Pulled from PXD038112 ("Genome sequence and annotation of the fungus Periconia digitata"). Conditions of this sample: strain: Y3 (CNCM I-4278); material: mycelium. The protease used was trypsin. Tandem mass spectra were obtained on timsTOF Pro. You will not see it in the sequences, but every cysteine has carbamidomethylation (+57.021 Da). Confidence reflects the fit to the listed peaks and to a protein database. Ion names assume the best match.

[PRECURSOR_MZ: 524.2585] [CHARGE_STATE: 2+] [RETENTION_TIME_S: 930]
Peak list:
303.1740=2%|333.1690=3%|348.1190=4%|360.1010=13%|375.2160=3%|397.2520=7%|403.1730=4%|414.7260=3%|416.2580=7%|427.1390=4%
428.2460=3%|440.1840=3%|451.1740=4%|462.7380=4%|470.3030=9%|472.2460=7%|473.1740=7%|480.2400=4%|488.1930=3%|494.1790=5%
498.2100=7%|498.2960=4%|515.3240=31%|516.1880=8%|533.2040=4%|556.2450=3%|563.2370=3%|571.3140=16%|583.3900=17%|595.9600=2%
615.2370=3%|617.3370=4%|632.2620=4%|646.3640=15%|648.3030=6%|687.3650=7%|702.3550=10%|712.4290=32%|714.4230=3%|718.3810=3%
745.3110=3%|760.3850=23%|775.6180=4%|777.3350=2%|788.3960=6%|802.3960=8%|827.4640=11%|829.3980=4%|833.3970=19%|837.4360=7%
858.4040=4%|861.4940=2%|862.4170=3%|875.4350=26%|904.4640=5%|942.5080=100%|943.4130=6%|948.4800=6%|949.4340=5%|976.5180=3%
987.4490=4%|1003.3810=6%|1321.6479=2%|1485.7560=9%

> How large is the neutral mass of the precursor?
The expression (m/z − 1.00728) × 2 evaluates to 1046.502 Da.

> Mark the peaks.
- 303.1740: y3
- 416.2580: y4
- 498.2960: y5-NH3
- 515.3240: y5
- 615.2370: b6-NH3
- 632.2620: b6
- 646.3640: y6
- 858.4040: y8-NH3
- 875.4350: y8

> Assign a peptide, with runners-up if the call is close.
1. ATDNMVLAGR, 0.99

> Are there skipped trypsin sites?
No.

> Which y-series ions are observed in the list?
y3, y4, y5, y6 and y8.

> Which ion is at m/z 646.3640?
m/z 646.3640 represents y6, namely the last 6 residues (MVLAGR), charge 1+.